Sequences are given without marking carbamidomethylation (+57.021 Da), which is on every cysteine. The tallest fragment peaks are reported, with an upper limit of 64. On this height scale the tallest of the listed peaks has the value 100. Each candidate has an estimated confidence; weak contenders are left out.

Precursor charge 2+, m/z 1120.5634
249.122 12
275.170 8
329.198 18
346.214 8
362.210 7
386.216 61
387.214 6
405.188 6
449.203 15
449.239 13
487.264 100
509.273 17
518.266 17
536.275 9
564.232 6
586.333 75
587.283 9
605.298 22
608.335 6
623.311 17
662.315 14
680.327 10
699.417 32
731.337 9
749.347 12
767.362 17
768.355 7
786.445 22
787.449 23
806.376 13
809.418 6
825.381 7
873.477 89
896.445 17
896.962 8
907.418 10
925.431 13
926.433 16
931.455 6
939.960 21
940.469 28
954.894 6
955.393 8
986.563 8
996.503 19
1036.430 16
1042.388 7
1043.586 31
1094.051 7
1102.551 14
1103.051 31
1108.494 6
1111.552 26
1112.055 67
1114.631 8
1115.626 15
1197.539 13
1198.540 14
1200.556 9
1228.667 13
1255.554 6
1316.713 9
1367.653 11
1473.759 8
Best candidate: TFISSSGSGTSNAGISSLVTGPGR
Posterior probability: 99%
Calculated monoisotopic mass: 2239.1081 Da; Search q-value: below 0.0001; Neutral mass: 2239.112 Da
Fragment assignments: b2 at 249.122 | y3 at 329.198 | b3 at 362.210 | y4 at 386.216 | b4 at 449.239 | y5 at 487.264 | b5-H2O at 518.266 | b5 at 536.275 | y6 at 586.333 | b6-H2O at 605.298 | b6 at 623.311 | b7-H2O at 662.315 | b7 at 680.327 | y7 at 699.417 | b8-H2O at 749.347 | b8 at 767.362 | y8 at 786.445 | b9-H2O at 806.376 | y18^2 at 809.418 | y9 at 873.477 | y20^2 at 896.445 | b10-H2O at 907.418 | b10 at 925.431 | y21-NH3^2 at 931.455 | y21^2 at 939.960 | y21^2 M+1 at 940.469 | y10 at 986.563 | y22^2 at 996.503 | y11 at 1043.586 | b12-H2O at 1108.494 | prec-H2O^2 at 1111.552 | prec-NH3^2 at 1112.055 | y12 at 1114.631 | b13 at 1197.539 | b13 M+1 at 1198.540 | y13 at 1228.667 | b15 at 1367.653 | y16 at 1473.759

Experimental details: The sample was obtained from Adineta vaga. Experimental condition: material: whole animal soluble protein extract. Digest: trypsin. MS instrument: timsTOF Pro.